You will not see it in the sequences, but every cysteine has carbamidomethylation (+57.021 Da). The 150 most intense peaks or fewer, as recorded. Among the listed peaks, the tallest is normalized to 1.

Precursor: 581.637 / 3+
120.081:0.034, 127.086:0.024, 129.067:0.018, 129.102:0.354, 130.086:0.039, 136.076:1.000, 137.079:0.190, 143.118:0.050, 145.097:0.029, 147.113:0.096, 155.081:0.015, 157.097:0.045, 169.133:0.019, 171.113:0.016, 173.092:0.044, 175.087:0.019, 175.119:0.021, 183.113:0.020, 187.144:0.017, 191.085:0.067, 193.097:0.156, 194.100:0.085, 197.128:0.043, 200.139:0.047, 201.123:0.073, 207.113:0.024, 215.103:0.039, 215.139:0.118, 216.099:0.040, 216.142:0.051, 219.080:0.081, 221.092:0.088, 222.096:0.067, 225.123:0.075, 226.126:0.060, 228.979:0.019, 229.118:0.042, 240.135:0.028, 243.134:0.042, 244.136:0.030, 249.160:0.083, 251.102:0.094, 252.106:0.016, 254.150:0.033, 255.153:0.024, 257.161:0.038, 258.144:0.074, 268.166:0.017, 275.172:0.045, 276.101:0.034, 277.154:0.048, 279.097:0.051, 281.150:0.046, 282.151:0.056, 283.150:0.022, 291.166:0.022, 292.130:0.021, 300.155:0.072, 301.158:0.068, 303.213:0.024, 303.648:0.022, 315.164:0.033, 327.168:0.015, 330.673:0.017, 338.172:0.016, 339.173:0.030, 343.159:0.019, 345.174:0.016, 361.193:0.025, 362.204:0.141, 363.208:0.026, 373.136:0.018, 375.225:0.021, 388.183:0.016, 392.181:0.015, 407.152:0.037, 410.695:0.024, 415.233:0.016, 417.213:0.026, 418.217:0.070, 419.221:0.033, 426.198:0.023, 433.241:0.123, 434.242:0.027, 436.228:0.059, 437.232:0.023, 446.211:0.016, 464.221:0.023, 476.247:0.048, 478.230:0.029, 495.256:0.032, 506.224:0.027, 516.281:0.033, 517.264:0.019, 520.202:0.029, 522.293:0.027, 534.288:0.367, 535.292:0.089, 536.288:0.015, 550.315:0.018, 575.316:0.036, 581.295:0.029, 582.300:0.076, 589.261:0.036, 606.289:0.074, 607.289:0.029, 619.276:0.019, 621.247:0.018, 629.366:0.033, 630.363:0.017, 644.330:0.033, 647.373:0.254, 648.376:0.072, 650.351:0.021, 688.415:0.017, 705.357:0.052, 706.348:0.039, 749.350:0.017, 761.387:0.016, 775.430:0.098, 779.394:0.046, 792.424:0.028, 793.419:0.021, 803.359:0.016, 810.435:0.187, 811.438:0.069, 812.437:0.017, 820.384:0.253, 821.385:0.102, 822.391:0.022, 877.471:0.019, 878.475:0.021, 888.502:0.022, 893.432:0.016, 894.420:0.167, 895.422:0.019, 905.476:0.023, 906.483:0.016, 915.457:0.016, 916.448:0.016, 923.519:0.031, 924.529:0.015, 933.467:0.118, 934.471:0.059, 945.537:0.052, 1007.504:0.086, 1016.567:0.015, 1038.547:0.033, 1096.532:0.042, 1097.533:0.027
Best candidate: AKDYQVDIYLTASQK, confident
PTMs: none
Elemental formula: C78H123N19O26
Calculated mass: 1741.8887 Da
Explained intensity: 63%
Order not fixed by the main ion series: A1-K2
Fragment ions: 147.11 = y1, 275.17 = y2, 362.20 = y3, 433.24 = y4, 534.29 = y5, 647.37 = y6, 810.44 = y7, 923.52 = y8, 1038.55 = y9, 200.14 = b2, 315.16 = b3, 478.23 = b4, 606.29 = b5, 303.65 = b5^2+, 705.36 = b6, 820.38 = b7, 410.70 = b7^2+, 933.47 = b8, 1096.53 = b9, 129.10 = y1-18, 130.09 = y1-17, 257.16 = y2-18, 258.14 = y2-17, 345.17 = y3-17, 173.09 = y3-17^2+, 415.23 = y4-18, 516.28 = y5-18, 517.26 = y5-17, 629.37 = y6-18, 792.42 = y7-18, 183.11 = b2-17, 589.26 = b5-17, 803.36 = b7-17, 915.46 = b8-18, 916.45 = b8-17, 905.48 = a8, 187.14 = LT-28 internal, 197.13 = LT-18 internal, 201.12 = DI-28 internal, 215.10 = VD internal, 215.14 = LT internal, 216.10 = SQ internal, 229.12 = DI internal, 249.16 = IY-28 internal, 251.10 = DY-28 internal, 277.15 = IY internal, 279.10 = DY internal, 292.13 = YQ internal, 343.16 = QVD internal, 388.18 = TASQ internal, 392.18 = DIY internal, 506.22 = DYQV internal, 136.08 = imm Y, 137.08 = imm Y 13C, 252.11 = DY-28 internal 13C, 363.21 = y3 13C, 434.24 = y4 13C, 535.29 = y5 13C, 607.29 = b5 13C, 648.38 = y6 13C, 811.44 = y7 13C, 812.44 = y7 13C2, 821.39 = b7 13C, 822.39 = b7 13C2, 906.48 = a8 13C, 924.53 = y8 13C, 934.47 = b8 13C, 1097.53 = b9 13C

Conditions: Recorded for this sample: organism: Metallosphaera javensis; material: whole cells; treatment: none (host monoculture). Digestion enzyme: trypsin. Acquired on Orbitrap Exploris 480 with HCD.